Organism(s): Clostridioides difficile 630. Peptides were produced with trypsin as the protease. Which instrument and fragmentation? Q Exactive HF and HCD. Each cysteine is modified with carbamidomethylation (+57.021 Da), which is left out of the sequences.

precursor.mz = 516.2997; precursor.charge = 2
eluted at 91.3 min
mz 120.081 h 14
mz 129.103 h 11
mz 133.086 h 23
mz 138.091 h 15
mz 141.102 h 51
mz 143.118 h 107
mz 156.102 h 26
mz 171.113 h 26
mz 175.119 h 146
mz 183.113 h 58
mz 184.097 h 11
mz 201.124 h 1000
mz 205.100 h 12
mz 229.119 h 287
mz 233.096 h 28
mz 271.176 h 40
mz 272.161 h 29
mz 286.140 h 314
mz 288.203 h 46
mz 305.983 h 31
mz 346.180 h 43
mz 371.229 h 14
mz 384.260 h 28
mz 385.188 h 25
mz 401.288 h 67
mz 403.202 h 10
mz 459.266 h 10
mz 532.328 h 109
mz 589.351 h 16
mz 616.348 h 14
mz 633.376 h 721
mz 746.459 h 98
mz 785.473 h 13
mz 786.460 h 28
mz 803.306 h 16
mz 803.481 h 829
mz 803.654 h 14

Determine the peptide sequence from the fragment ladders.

Charge 2+ and m/z 516.2997 put the neutral mass of the precursor at 1030.585 Da.

Reading the y ions from the C-terminus, with water plus a proton (19.018) as the start:
y1 175.119: +156.101 = R
y2 288.203: +113.084 = L/I
y3 401.288: +113.085 = L/I
y4 532.328: +131.040 = M
y5 633.376: +101.048 = T
y6 746.459: +113.083 = L/I
y7 803.481: +57.022 = G
Spacing between the final y ion and MH+: 228.11 = possibly D + L/I, or E + V, or M + P

b series, N-terminal end first, starting from the mass of a proton (1.007):
b2 229.119: +228.112 = possibly D + L/I, or E + V, or M + P
b3 286.140: +57.021 = G

Combined: <gap 228.112>GLTMLLR. These steps give only the mass of each gap. Each L may be isoleucine.

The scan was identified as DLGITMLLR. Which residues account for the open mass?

228.112 = DL (calculated 228.111)
Calculated mass 1030.585 Da; observed 1030.585 Da.

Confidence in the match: almost certain, 99%
Fragment matches:
143.118 → internal LG-CO
171.113 → internal LG
175.119 → y1+
201.124 → a2+
205.100 → internal TM-CO
229.119 → b2+
233.096 → internal TM
271.176 → y2-NH3+
272.161 → internal GIT
286.140 → b3+
288.203 → y2+
346.180 → internal ITM
384.260 → y3-NH3+
401.288 → y3+
403.202 → internal GITM
459.266 → internal ITML
532.328 → y4+
616.348 → y5-NH3+
633.376 → y5+
746.459 → y6+
785.473 → y7-H2O+
786.460 → y7-NH3+
803.481 → y7+